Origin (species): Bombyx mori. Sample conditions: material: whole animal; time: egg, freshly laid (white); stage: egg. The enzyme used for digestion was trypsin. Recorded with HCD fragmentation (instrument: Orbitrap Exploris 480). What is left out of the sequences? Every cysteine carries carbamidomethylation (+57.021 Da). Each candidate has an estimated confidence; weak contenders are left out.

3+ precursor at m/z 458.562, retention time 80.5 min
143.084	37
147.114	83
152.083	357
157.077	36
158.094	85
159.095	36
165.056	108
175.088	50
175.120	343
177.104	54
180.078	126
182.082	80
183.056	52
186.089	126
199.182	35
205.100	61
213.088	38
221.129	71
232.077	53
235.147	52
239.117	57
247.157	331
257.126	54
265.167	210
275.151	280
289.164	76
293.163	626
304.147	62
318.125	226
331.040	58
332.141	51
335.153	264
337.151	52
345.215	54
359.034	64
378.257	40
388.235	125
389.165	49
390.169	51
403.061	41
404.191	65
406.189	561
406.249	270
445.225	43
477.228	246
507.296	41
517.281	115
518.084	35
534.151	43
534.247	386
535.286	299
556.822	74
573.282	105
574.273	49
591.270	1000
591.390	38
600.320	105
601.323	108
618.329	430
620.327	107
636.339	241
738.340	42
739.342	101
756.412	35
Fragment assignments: 175.120 y1 +R, 335.153 y2 +C, 406.189 y3 +A, 477.228 y4 +A, 239.117 y4²⁺, 534.247 y5 +G, 591.270 y6 +G, 738.340 y7 +F, 180.078 b1 +(ac)-H, 293.163 b2 +L, 406.249 b3 +I, 535.286 b4 +E, 636.339 b5 +T, 158.094 y1-NH3, 318.125 y2-NH3, 389.165 y3-NH3, 275.151 b2-H2O, 388.235 b3-H2O, 517.281 b4-H2O, 618.329 b5-H2O, 152.083 a1, 265.167 a2, 507.296 a4, 143.084 int. AA, 177.104 int. FG-CO, 186.089 int. GGA, 205.100 int. FG, 232.077 int. AC, 257.126 int. GGAA
Matches: {"(ac)-HLIETFGGAACR": "90%"}
PTMs: acetylation on the N-terminus | Chemical formula: C59H92N18O18S | Calculated monoisotopic mass: 1372.6558 Da | Bond coverage: 11 of 11 | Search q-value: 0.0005 | Source protein: Egg-specific protein (693022, Q17219) | Neutral mass: 1372.664 Da | Order not fixed by the main ion series: none